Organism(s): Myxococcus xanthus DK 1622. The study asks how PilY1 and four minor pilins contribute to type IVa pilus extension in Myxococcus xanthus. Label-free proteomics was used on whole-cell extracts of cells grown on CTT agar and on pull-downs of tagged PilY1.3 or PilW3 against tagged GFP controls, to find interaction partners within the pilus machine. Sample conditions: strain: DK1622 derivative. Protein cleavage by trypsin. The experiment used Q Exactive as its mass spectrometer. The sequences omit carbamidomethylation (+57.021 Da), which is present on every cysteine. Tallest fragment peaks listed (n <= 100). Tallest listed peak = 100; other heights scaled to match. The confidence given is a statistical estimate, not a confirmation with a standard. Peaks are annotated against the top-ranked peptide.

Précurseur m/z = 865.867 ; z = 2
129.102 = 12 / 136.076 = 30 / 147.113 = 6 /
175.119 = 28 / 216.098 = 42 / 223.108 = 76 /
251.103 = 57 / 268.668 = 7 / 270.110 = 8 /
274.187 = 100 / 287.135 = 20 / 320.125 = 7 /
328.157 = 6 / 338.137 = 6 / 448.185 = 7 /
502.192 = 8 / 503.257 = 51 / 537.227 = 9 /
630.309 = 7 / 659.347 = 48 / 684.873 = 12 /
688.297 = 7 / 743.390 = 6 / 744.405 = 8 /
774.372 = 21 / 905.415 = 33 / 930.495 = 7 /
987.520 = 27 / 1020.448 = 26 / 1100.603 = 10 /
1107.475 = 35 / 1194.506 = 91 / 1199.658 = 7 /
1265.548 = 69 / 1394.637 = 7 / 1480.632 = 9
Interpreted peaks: 136.076 = Y immonium, 175.119 = y1, 216.098 = int SQ, 223.108 = a2, 251.103 = b2, 274.187 = y2, 287.135 = int SQA, 320.125 = b3-H2O, 338.137 = b3, 448.185 = b4-H2O, 503.257 = y5, 537.227 = b5, 659.347 = y7, 688.297 = y14-H2O(2+), 774.372 = y8, 905.415 = y9, 1020.448 = y10, 1107.475 = y11, 1194.506 = y12, 1265.548 = y13, 1480.632 = y15
Top hit: SYSQASSDMDGVGGDVR
Conf.: 0.99
Modifications: none
Theoretical neutral mass: 1729.7213 Da
Share of listed intensity explained: 85%
Backbone bonds with an ion: 12 of 16
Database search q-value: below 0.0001
Source protein: DNA 3'-5' helicase (pcrA, Q1DC55)
Position in protein: 720-736